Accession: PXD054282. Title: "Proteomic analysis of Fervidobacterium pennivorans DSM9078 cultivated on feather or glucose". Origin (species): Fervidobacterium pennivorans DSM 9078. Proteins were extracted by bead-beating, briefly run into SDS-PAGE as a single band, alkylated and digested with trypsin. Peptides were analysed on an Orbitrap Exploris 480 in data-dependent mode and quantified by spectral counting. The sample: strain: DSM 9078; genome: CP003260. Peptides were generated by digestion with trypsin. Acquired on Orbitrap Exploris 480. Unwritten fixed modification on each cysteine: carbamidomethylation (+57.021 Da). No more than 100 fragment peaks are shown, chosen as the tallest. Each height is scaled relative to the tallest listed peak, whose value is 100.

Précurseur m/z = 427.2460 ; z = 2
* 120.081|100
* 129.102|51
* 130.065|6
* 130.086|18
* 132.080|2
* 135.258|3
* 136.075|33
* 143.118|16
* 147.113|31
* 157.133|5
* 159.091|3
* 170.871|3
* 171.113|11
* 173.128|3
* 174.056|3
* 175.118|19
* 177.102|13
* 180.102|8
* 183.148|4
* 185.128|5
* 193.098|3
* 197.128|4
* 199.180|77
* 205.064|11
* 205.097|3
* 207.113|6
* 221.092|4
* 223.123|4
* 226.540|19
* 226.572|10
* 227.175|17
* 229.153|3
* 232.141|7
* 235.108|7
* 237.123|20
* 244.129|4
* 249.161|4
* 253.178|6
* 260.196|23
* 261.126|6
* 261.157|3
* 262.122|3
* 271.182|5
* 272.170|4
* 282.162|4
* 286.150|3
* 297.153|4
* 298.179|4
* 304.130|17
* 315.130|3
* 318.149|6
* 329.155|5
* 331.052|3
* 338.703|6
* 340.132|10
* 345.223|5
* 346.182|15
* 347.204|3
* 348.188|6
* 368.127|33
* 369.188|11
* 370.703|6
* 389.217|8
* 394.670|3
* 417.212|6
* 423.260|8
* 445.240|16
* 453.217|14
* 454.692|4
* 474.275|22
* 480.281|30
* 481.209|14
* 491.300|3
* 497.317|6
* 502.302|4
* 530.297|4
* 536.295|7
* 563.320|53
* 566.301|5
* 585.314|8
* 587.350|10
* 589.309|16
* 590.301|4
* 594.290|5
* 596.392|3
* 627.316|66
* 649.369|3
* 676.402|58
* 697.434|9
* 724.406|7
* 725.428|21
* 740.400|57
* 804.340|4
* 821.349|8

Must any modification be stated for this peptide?
Reportable modification: yes; oxidation on M3.

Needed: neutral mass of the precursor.
The m/z less the proton mass (1.00728), all multiplied by 2, is 852.477 Da.

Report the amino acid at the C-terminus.
Lysine (K)

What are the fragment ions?
147.113 (y1) | 260.196 (y2) | 423.260 (y3) | 480.281 (y4) | 627.316 (y5) | 740.400 (y6) | 370.703 (y6^2+) | 227.175 (b2) | 594.290 (b5) | 129.102 (y1-18) | 130.086 (y1-17) | 563.320 (y5-64) | 676.402 (y6-64) | 338.703 (y6-64^2+) | 530.297 (b5-64) | 199.180 (a2) | 566.301 (a5) | 318.149 (internal LM[Oxidation]G) | 368.127 (internal M[Oxidation]GY) | 481.209 (internal LM[Oxidation]GY) | 136.075 (immonium Y)

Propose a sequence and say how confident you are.
ILM[Oxidation]GYIK
P(correct): 99%